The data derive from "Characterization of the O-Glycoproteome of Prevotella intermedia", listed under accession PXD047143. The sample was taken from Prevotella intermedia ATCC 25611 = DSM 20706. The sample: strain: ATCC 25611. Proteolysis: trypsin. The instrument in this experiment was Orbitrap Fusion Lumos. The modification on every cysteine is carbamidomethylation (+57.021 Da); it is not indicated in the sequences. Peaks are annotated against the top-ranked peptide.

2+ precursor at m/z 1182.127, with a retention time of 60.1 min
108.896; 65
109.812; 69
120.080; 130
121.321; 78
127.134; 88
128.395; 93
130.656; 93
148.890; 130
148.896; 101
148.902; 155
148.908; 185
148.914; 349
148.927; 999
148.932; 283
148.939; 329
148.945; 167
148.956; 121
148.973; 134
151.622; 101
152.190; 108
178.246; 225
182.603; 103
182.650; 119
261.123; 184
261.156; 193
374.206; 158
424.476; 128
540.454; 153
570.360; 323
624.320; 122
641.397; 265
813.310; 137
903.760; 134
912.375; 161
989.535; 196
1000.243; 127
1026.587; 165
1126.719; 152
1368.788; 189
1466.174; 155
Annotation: 261.16 (y2), 570.36 (y5), 641.40 (y6), 1026.59 (y10), 120.08 (immonium F)
Proposed sequence: ESFASTPYILDLTNGIAPLVNK - 60%